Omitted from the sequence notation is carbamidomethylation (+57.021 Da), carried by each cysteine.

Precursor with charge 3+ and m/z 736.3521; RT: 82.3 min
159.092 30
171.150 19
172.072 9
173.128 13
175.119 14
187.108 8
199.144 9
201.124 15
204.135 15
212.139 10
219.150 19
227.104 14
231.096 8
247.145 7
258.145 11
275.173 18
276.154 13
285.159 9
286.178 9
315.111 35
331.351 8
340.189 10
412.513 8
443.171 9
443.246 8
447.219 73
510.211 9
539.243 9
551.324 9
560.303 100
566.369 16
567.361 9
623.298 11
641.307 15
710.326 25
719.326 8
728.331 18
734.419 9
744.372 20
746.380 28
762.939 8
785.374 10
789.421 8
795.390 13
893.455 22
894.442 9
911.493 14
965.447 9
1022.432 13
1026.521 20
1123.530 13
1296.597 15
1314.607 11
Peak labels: 276.154 = y2 | 447.219 = y4 | 560.303 = y5 | 746.380 = y6 | 893.455 = y7 | 1123.530 = y9 | 641.307 = b6 | 728.331 = b7 | 1314.607 = b13 | 258.145 = y2-H2O | 510.211 = b5-H2O | 623.298 = b6-H2O | 710.326 = b7-H2O | 965.447 = b10-H2O | 1296.597 = b13-H2O | 172.072 = int. GN | 173.128 = int. LS-CO | 201.124 = int. LS | 231.096 = int. TE | 159.092 = imm W
Assignment: EGFGHLSPTGTTEFWLGNEK
Est. probability: 90%
Other possibilities: -
PTMs: none | Calculated monoisotopic mass: 2206.0331 Da | Error: +0.6 ppm | Intensity explained: 52% | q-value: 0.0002 | Source protein: Fibrinogen gamma chain (FGG, P02679) | Position in protein: 239-258 | Species: Homo sapiens | Order not fixed by the main ion series: E1-L6, P8-T11, T12-E13, G17-N18, E19-K20

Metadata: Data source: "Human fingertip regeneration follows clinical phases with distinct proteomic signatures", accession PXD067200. Taxon: Homo sapiens. Experimental condition: material: wound fluid; clinical group: fingertip amputation wound; treatment: silicone finger cap. Protease used: trypsin. Note that the instrument was Q Exactive HF.